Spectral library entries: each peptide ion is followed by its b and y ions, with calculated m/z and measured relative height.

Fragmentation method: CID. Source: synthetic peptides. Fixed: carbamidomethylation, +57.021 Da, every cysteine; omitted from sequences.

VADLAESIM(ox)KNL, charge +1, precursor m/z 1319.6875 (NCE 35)
374.240 1 y3
470.261 4 b5
521.275 23 y4
599.304 11 b6
634.359 9 y5
686.336 19 b7
721.391 48 y6
799.420 48 b8
850.434 20 y7
921.471 16 y8
946.455 31 b9
1034.555 70 y9
1074.550 37 b10
1149.582 25 y10
1188.593 100 b11
1220.619 10 y11

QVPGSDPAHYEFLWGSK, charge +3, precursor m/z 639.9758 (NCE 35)
228.134 3 b2
584.267 1 b6
667.830 15 y11 2+
725.344 2 y12 2+
797.370 2 y14 2+
845.897 100 y15 2+

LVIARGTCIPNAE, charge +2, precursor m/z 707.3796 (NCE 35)
333.140 1 y3
430.193 60 y4
492.787 2 b9 2+
541.313 5 b10 2+
543.277 13 y5
553.382 4 b5
598.334 9 b11 2+
601.303 9 y11 2+
610.404 3 b6
633.853 39 b12 2+
650.838 3 y12 2+
804.356 1 y7
861.377 3 y8
871.482 14 b8
984.566 100 b9
1017.478 2 y9
1088.515 3 y10
1195.662 2 b11
1201.599 1 y11

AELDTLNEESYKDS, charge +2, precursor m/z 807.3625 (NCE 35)
314.171 6 b3
349.172 23 y3
429.198 9 b4
512.235 15 y4
530.246 10 b5
593.267 1 y10 2+
599.267 32 y5
643.330 22 b6
650.781 2 y11 2+
697.328 5 b12 2+
707.323 24 y12 2+
728.310 21 y6
754.841 100 b13 2+
757.373 10 b7
771.844 6 y13 2+
857.352 17 y7
886.415 13 b8
971.395 51 y8
1015.458 22 b9
1084.479 24 y9
1102.490 11 b10
1185.527 21 y10
1265.553 34 b11
1300.554 22 y11
1393.648 14 b12
1413.638 11 y12

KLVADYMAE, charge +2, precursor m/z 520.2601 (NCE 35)
148.060 8 y1
219.098 21 y2
242.186 5 b2
264.163 17 b5 2+
341.255 15 b3
350.138 8 y3
411.215 3 b7 2+
412.292 12 b4
446.733 53 b8 2+
513.201 21 y4
527.319 16 b5
628.228 9 y5
690.382 13 b6
699.265 19 y6
798.334 7 y7
821.423 58 b7
892.460 100 b8
911.418 4 y8